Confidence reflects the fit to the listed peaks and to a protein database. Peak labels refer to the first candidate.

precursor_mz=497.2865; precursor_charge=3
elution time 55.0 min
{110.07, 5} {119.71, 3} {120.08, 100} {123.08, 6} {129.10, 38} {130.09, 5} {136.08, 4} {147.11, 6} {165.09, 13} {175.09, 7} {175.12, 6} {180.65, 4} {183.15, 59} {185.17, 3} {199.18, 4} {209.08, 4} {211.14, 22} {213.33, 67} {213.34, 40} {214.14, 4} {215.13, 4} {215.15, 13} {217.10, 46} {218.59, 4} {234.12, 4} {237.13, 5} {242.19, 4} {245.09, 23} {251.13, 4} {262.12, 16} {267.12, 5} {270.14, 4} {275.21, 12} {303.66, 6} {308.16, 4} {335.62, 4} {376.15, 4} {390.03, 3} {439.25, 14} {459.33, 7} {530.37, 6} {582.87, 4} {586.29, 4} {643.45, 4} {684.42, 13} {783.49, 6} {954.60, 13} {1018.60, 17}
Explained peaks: 147.11 [y1], 275.21 [y2], 459.33 [y4], 530.37 [y5], 643.45 [y6], 1018.60 [y9], 262.12 [b2], 129.10 [y1-18], 130.09 [y1-17], 954.60 [y9-64], 245.09 [b2-17], 234.12 [a2], 376.15 [int(LDM[Oxidation])], 439.25 [int(PILD)], 586.29 [int(PILDM[Oxidation])], 120.08 [Imm-F]
Peptide call: FNPILDM[Oxidation]LAALKK
Certainty: high, 99%
Molecular formula: C69H116N16O18S
Theoretical neutral mass: 1488.8374 Da
Precursor error: +0.2 ppm
Intensity explained: 42%
Bond coverage: 7 of 12
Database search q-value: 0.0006
Measured neutral mass: 1488.838 Da
Residues whose order the peaks leave open: F1-N2, P3-I4, L5-M7, A10-L11

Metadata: Sample details: material: SDS-PAGE gel band of immunoprecipitate; treatment: immunoprecipitation with monoclonal antibody; extract: antibody pull-down, in-gel digest. Cleaved with trypsin. Ion dissociation was performed by HCD.